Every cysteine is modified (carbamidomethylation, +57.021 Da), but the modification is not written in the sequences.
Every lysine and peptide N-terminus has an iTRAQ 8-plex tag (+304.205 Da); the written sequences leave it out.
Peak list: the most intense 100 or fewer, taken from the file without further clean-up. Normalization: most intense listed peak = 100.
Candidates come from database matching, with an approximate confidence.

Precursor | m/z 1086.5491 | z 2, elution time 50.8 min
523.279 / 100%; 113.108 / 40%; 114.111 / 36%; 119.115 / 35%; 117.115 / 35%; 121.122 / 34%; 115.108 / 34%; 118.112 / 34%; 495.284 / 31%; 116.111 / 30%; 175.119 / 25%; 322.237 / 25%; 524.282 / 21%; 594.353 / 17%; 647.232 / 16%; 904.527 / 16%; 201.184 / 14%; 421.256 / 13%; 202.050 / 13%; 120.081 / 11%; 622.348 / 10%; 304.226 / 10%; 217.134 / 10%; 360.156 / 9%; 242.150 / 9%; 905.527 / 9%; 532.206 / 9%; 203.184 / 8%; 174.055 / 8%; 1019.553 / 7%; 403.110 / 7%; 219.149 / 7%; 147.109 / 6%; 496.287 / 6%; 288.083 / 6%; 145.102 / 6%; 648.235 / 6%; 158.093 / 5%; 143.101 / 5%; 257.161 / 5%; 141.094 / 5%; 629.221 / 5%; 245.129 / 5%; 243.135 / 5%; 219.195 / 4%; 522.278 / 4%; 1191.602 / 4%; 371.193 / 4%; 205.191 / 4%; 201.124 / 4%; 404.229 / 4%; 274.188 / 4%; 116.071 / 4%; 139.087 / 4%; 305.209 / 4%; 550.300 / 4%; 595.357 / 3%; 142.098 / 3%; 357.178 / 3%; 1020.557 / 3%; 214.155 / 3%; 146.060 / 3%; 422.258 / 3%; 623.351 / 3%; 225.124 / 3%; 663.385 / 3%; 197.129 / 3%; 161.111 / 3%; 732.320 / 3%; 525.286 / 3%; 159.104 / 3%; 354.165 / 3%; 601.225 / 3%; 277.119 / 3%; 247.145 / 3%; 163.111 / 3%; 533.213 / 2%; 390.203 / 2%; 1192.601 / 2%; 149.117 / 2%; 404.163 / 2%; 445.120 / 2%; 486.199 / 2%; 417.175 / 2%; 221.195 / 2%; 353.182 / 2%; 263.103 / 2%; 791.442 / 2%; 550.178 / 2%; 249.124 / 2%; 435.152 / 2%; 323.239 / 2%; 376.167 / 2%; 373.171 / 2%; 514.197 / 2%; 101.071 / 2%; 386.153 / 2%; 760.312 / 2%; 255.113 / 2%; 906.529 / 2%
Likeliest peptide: W(diox)VPFDGDDIQLEFVR, 90%
Modifications: dioxidation on W1 | Elemental formula: C93[13C]7H146N23[15N]O30 | Residues the ladder does not order: P3-D5, G6-D7
Peak labels: 175.119 = y1, 274.188 = y2, 421.256 = y3, 550.300 = y4, 663.385 = y5, 791.442 = y6, 904.527 = y7, 1019.553 = y8, 1191.602 = y10, 523.279 = b1, 622.348 = b2, 158.093 = y1-NH3, 257.161 = y2-NH3, 404.229 = y3-NH3, 495.284 = a1, 594.353 = a2, 197.129 = VP internal, 214.155 = IQ-CO internal, 217.134 = PF-CO internal, 219.149 = FV-CO internal, 225.124 = LE-H2O internal, 242.150 = IQ internal, 243.135 = LE internal, 245.129 = PF internal, 247.145 = FV internal, 249.124 = EF-CO internal, 263.103 = FD internal, 277.119 = EF internal, 288.083 = DGD internal, 353.182 = QLE-H2O internal, 357.178 = DIQ internal, 360.156 = PFD internal, 371.193 = QLE internal, 390.203 = LEF internal, 403.110 = DGDD internal, 417.175 = PFDG internal, 435.152 = FDGD internal, 532.206 = PFDGD internal, 647.232 = PFDGDD internal, 101.071 = Q immonium, 305.209 = whole tag, 113.108 = reporter ion, 114.111 = reporter ion, 115.108 = reporter ion, 116.111 = reporter ion, 117.115 = reporter ion, 118.112 = reporter ion, 119.115 = reporter ion, 121.122 = reporter ion, 422.258 = y3 M+1, 496.287 = a1 M+1, 524.282 = b1 M+1, 525.286 = b1 M+2, 533.213 = PFDGD internal M+1, 595.357 = a2 M+1, 623.351 = b2 M+1, 648.235 = PFDGDD internal M+1, 905.527 = y7 M+1, 906.529 = y7 M+2, 1020.557 = y8 M+1, 1192.601 = y10 M+1

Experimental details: The material is from Rattus rattus. Conditions of this sample: material: INS-1E insulinoma cells; strain: INS-1E. Enzyme used for proteolysis: trypsin. The instrument was LTQ Orbitrap Velos, and the fragmentation method was HCD.